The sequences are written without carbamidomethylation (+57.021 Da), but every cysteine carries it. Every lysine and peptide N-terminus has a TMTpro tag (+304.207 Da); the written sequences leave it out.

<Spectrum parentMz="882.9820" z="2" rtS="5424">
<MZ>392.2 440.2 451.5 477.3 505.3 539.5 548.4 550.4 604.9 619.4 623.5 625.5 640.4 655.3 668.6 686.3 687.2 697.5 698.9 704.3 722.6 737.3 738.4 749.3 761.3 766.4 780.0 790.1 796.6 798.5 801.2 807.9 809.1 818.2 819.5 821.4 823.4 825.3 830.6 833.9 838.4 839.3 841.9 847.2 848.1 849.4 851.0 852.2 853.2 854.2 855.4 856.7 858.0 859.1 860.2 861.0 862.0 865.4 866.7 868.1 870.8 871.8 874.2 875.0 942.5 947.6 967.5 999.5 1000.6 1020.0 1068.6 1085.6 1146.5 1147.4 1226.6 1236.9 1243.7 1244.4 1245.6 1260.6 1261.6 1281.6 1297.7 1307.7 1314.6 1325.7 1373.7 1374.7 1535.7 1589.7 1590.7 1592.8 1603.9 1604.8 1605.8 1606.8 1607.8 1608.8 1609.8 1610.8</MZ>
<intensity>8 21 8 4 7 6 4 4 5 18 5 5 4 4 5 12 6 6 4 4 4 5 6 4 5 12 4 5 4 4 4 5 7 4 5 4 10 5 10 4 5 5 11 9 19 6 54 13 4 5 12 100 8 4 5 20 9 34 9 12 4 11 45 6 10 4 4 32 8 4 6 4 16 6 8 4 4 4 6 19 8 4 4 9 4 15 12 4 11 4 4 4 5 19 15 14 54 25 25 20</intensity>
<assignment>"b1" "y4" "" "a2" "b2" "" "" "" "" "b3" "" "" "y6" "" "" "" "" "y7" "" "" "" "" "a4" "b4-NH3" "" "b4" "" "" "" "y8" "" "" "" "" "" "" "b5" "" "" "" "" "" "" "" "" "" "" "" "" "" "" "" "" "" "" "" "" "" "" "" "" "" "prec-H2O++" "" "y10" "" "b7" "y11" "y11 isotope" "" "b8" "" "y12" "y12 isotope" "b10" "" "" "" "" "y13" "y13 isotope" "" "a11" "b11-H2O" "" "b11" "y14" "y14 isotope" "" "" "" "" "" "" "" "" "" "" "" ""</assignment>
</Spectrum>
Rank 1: SLNFGGSTGTVPAPR
Probability correct: 0.98
PTMs: only the fixed ones
Formula: C71[13C]7H126N20[15N]2O24
Theoretical neutral mass: 1763.9491 Da
Precursor error: +0.2 ppm
Backbone bonds with an ion: 10 of 14
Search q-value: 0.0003
Species: Homo sapiens
Observed mass: 1763.949 Da

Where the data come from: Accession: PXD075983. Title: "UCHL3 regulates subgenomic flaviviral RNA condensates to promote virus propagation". Biological source: Homo sapiens. Biotin-labelled proteins captured on streptavidin magnetic beads, eluted by boiling, digested, TMT labelled, peptides fractionated; LC-MS/MS on Q Exactive Orbitrap. Sample conditions: strain: HEK293; material: streptavidin pulldown of cell lysate; extract: biotinylated proteins (BASU proximity labelling, streptavidin enrichment); mixed conditions: ZIKV sfRNA-BoxB or control RNA motif, Zika virus or mock infection. Enzymatic digestion was performed using trypsin. The measurements used Q Exactive HF as the mass spectrometer and CID for fragmentation. Expect fragment mass errors of up to 0.5 m/z.